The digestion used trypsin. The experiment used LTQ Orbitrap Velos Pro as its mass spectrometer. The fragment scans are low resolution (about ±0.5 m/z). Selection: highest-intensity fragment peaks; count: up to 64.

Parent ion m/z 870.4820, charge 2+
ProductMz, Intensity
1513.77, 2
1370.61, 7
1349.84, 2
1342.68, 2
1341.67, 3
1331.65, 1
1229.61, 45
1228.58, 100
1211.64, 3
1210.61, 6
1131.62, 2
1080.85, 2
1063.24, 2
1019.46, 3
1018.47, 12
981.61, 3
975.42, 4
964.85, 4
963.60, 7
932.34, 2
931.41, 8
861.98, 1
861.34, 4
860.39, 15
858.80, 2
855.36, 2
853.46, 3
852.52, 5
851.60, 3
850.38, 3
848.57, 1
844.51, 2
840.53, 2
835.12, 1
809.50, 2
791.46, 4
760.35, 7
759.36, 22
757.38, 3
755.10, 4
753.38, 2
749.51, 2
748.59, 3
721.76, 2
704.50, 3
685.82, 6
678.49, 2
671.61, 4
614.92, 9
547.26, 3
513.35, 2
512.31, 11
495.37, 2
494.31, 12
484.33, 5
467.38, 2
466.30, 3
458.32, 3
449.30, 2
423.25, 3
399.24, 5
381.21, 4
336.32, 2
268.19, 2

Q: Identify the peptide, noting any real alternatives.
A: LLATLPISATPDGVSER
Est. probability: 99%

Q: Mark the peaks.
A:
* 547.26 = y5
* 759.36 = y7
* 860.39 = y8
* 931.41 = y9
* 466.30 = y9++
* 1018.47 = y10
* 1131.62 = y11
* 1228.58 = y12
* 614.92 = y12++
* 1341.67 = y13
* 757.38 = y15++
* 399.24 = b4
* 512.31 = b5
* 809.50 = b8
* 981.61 = b10
* 1210.61 = y12-H2O
* 381.21 = b4-H2O
* 494.31 = b5-H2O
* 704.50 = b7-H2O
* 791.46 = b8-H2O
* 963.60 = b10-H2O
* 484.33 = a5
* 852.52 = a9
* 495.37 = b5-H2O 13C
* 513.35 = b5 13C
* 760.35 = y7 13C
* 861.34 = y8 13C
* 932.34 = y9 13C
* 1019.46 = y10 13C
* 1229.61 = y12 13C
* 1342.68 = y13 13C